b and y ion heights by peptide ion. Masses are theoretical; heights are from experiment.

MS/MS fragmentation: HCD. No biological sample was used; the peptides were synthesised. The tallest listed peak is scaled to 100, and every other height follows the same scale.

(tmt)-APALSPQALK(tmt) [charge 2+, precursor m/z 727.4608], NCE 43
1) [301.207 100] (b1)
2) [376.276 64] (y1)
3) [393.258 4] (y5 2+)
4) [398.260 14] (b2)
5) [469.297 44] (b3)
6) [489.360 32] (y2)
7) [560.397 32] (y3)
8) [582.381 30] (b4)
9) [669.413 29] (b5)
10) [688.456 9] (y4)
11) [785.508 61] (y5)
12) [872.540 23] (y6)
13) [894.525 6] (b7)
14) [965.562 3] (b8)
15) [985.624 5] (y7)
16) [1056.661 3] (y8)
17) [1153.714 16] (y9)

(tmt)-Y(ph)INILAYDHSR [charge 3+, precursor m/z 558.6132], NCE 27
1) [200.109 4] (y3 2+)
2) [257.622 2] (y4 2+)
3) [262.151 4] (y2)
4) [339.154 14] (y5 2+)
5) [374.672 19] (y6 2+)
6) [399.210 15] (y3)
7) [431.214 22] (y7 2+)
8) [473.200 8] (b1)
9) [487.756 3] (y8 2+)
10) [514.237 17] (y4)
11) [586.284 4] (b2)
12) [677.300 49] (y5)
13) [700.327 56] (b3)
14) [706.844 2] (b9 2+)
15) [748.337 100] (y6)
16) [813.411 85] (b4)
17) [861.421 24] (y7)
18) [926.495 9] (b5)
19) [974.505 1] (y8)
20) [997.532 6] (b6)
21) [1275.622 2] (b8)

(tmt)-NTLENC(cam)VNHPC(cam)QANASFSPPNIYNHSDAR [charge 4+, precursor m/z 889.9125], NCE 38
1) [175.119 21] (y1)
2) [246.156 100] (y2)
3) [344.213 11] (b1)
4) [361.183 4] (y3)
5) [445.261 19] (b2)
6) [448.215 12] (y4)
7) [488.236 4] (y8 2+)
8) [545.257 4] (y9 2+)
9) [558.345 17] (b3)
10) [585.274 23] (y5)
11) [593.784 29] (y10 2+)
12) [642.310 63] (y11 2+)
13) [656.319 15] (b9 2+)
14) [687.387 22] (b4)
15) [699.317 27] (y6)
16) [704.846 6] (b10 2+)
17) [784.861 15] (b11 2+)
18) [801.430 14] (b5)
19) [848.890 31] (b12 2+)
20) [862.380 41] (y7)
21) [884.409 31] (b13 2+)
22) [941.430 42] (b14 2+)
23) [961.461 12] (b6)
24) [975.464 12] (y8)
25) [976.949 20] (b15 2+)
26) [1020.465 14] (b16 2+)
27) [1060.529 11] (b7)
28) [1089.507 10] (y9)
29) [1174.572 26] (b8)
30) [1186.560 50] (y10)
31) [1283.613 36] (y11)
32) [1311.631 21] (b9)
33) [1370.645 4] (y12)
34) [1604.745 3] (y14)

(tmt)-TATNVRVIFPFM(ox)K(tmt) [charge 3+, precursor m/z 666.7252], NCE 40
1) [331.218 42] (b1)
2) [376.276 81] (y1)
3) [384.220 12] (y4 2+)
4) [402.255 38] (b2)
5) [436.761 88] (b6 2+)
6) [486.295 19] (b7 2+)
7) [503.303 27] (b3)
8) [523.311 8] (y2)
9) [542.837 42] (b8 2+)
10) [616.372 54] (b9 2+)
11) [617.346 100] (b4)
12) [664.898 27] (b10 2+)
13) [670.380 8] (y3)
14) [716.414 46] (b5)
15) [738.432 27] (b11 2+)
16) [767.432 23] (y4)
17) [872.515 8] (b6)
18) [914.501 15] (y5)
19) [971.584 8] (b7)
20) [1084.668 12] (b8)
21) [1231.736 19] (b9)
22) [1622.893 27] (b12)

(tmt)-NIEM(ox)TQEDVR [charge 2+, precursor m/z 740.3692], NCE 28
1) [175.119 7] (y1)
2) [274.187 100] (y2)
3) [344.213 5] (b1)
4) [389.214 4] (y3)
5) [457.297 5] (b2)
6) [586.340 4] (b3)
7) [646.315 1] (y5)
8) [733.375 3] (b4)
9) [1206.551 11] (b8)

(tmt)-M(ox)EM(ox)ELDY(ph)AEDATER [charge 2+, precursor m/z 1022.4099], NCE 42
1) [175.119 59] (y1)
2) [304.162 12] (y2)
3) [377.206 6] (b1)
4) [405.209 10] (y3)
5) [476.246 100] (y4)
6) [506.248 4] (b2)
7) [591.273 20] (y5)
8) [720.316 4] (y6)
9) [782.326 2] (b4)
10) [791.353 7] (y7)
11) [895.410 2] (b5)
12) [1010.437 2] (b6)
13) [1034.383 17] (y8)
14) [1149.410 4] (y9)
15) [1262.494 4] (y10)
16) [1391.536 2] (y11)
17) [1740.658 1] (b12)

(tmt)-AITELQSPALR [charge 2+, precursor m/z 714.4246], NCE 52
1) [175.119 76] (y1)
2) [288.203 8] (y2)
3) [301.207 100] (b1)
4) [359.240 2] (y3)
5) [414.291 41] (b2)
6) [456.293 15] (y4)
7) [515.339 29] (b3)
8) [543.325 5] (y5)
9) [644.382 56] (b4)
10) [671.383 1] (y6)
11) [757.466 9] (b5)
12) [784.468 3] (y7)
13) [885.524 3] (b6)

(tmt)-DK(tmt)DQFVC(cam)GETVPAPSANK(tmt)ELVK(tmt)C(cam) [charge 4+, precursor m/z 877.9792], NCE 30
1) [345.197 8] (b1)
2) [409.245 24] (b3 2+)
3) [473.274 8] (b4 2+)
4) [535.313 5] (y10 3+)
5) [536.306 8] (y2)
6) [546.808 19] (b5 2+)
7) [591.343 5] (y12 3+)
8) [596.342 22] (b6 2+)
9) [635.375 3] (y3)
10) [676.358 14] (b7 2+)
11) [704.868 8] (b8 2+)
12) [710.423 3] (y8 2+)
13) [748.459 3] (y4)
14) [769.390 24] (b9 2+)
15) [802.466 32] (y10 2+)
16) [817.482 3] (b3)
17) [819.914 38] (b10 2+)
18) [837.984 8] (y11 2+)
19) [855.459 8] (y19 3+)
20) [869.448 32] (b11 2+)
21) [886.511 100] (y12 2+)
22) [936.045 5] (y13 2+)
23) [986.569 5] (y14 2+)
24) [1079.601 3] (y16 2+)
25) [1159.616 5] (y17 2+)
26) [1191.677 3] (b6)

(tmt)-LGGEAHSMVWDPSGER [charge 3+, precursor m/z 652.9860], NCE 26
1) [175.119 6] (y1)
2) [343.254 5] (b1)
3) [397.722 40] (b6 2+)
4) [441.238 67] (b7 2+)
5) [506.758 35] (b8 2+)
6) [545.268 100] (y5)
7) [556.292 64] (b9 2+)
8) [586.340 22] (b4)
9) [649.332 9] (b10 2+)
10) [650.791 5] (y11 2+)
11) [657.377 34] (b5)
12) [660.295 16] (y6)
13) [686.309 6] (y12 2+)
14) [706.845 66] (b11 2+)
15) [794.436 6] (b6)
16) [846.374 46] (y7)
17) [881.468 2] (b7)
18) [891.920 3] (b15 2+)
19) [945.442 22] (y8)
20) [1012.508 1] (b8)
21) [1076.483 15] (y9)
22) [1111.577 2] (b9)
23) [1163.515 24] (y10)

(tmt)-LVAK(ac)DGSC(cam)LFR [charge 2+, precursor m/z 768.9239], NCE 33
1) [175.119 41] (y1)
2) [322.187 5] (y2)
3) [343.254 79] (b1)
4) [399.750 3] (b5 2+)
5) [428.260 9] (b6 2+)
6) [435.271 5] (y3)
7) [442.323 47] (b2)
8) [471.777 4] (b7 2+)
9) [513.360 21] (b3)
10) [595.302 3] (y4)
11) [608.334 1] (b9 2+)
12) [683.465 16] (b4)
13) [739.356 100] (y6)
14) [798.492 63] (b5)
15) [854.383 11] (y7)
16) [855.514 3] (b6)
17) [942.546 7] (b7)
18) [1024.488 8] (y8)
19) [1095.525 22] (y9)
20) [1102.576 8] (b8)
21) [1194.594 25] (y10)
22) [1215.661 5] (b9)
23) [1362.729 7] (b10)

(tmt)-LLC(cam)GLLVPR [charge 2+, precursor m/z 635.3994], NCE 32
1) [175.119 35] (y1)
2) [272.172 76] (y2)
3) [343.254 100] (b1)
4) [371.240 16] (y3)
5) [456.338 47] (b2)
6) [484.324 10] (y4)
7) [597.408 6] (y5)
8) [616.369 19] (b3)
9) [654.430 27] (y6)
10) [673.390 30] (b4)
11) [786.474 67] (b5)
12) [814.460 49] (y7)
13) [899.559 83] (b6)
14) [927.544 76] (y8)
15) [998.627 75] (b7)
16) [1095.680 3] (b8)